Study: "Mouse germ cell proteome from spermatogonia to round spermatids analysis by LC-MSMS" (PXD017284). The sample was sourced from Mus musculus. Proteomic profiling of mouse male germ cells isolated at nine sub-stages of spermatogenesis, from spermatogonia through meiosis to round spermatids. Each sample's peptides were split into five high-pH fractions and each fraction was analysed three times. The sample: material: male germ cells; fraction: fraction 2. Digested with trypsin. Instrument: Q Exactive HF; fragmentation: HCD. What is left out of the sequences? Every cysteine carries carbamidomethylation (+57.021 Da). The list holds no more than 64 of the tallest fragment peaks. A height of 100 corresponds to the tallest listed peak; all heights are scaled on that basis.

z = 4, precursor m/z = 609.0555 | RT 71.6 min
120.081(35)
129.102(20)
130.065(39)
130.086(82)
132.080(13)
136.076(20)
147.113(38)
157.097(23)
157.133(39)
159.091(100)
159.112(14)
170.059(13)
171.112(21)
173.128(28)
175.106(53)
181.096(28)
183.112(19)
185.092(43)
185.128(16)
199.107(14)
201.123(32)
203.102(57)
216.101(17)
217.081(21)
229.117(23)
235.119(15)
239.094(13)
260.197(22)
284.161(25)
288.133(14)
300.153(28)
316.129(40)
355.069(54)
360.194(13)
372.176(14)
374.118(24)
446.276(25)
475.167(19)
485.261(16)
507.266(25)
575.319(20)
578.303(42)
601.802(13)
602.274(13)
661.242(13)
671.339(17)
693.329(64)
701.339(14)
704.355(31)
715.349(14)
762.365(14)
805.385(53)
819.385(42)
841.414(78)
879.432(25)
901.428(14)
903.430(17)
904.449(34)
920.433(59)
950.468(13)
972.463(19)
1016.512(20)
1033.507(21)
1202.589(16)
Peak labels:
147.11 → y1 +K
260.20 → y2 +I
446.28 → y3 +W
575.32 → y4 +E
704.36 → y5 +E
819.39 → y6 +D
920.43 → y7 +T
1033.51 → y8 +L
203.10 → b2 +TT
903.43 → b8
1016.51 → b9 +I
1202.59 → b10 +W
601.80 → b10++
129.10 → y1-H2O
130.09 → y1-NH3
185.09 → b2-H2O
284.16 → b3-H2O
175.11 → a2
372.18 → PHH internal
374.12 → DEE internal
475.17 → TDEE internal
485.26 → PHHI internal
671.34 → PHHIW internal
159.09 → imm. W
Candidate: TTVTEPHHIWPTLTDEEWIK
ID confidence: very strong
Chemical formula: C112H165N27O34
Matched intensity: 44%
Source protein: Pre-mRNA-processing-splicing factor 8 (Prpf8, Q99PV0)
Neutral mass: 2432.193 Da
Residues the ladder does not order: V3-H8, P11-T12